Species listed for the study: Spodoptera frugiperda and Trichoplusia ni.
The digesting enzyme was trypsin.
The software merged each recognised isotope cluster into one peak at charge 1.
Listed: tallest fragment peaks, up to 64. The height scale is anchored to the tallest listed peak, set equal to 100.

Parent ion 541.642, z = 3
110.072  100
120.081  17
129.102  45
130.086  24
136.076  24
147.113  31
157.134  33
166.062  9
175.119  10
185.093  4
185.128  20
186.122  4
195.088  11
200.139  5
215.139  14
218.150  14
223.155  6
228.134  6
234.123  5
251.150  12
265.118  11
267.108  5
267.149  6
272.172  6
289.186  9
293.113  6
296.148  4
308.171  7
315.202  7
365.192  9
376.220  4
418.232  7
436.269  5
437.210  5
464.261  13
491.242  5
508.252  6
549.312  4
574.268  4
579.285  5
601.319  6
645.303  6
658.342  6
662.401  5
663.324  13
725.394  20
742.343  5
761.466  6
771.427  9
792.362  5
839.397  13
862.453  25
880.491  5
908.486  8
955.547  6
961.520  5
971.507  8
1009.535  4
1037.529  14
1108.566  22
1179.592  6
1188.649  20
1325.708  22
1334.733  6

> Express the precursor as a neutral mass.
1621.904 Da. Working: subtract the proton mass 1.00728 from the m/z, then multiply by 3.

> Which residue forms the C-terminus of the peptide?
Lysine (K)

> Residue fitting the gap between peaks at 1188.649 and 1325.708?
Observed difference: 137.059. Matching residue: histidine (H). Residue mass: 137.059.

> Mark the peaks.
immonium H 110.07 | y1-H2O 129.10 | y1-NH3 130.09 | y1 147.11 | a2 157.13 | b2 185.13 | internal-HG 195.09 | y2-H2O 200.14 | y2 218.15 | internal-IH-CO 223.16 | internal-GGL 228.13 | internal-IH 251.15 | internal-HE 267.11 | y3 289.19 | internal-IHG 308.17 | internal-IHGG 365.19 | y4 418.23 | b6 549.31 | b7 662.40 | y7 725.39 | b8 761.47 | y8 862.45 | b10 955.55 | y9 961.52 | y12 1188.65 | y13 1325.71 | b13 1334.73

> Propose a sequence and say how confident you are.
ALIHGGLVHGLHEAAK
Probability correct: 99%
Lower-ranked matches: none

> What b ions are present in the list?
b2, b6, b7, b8, b10 and b13.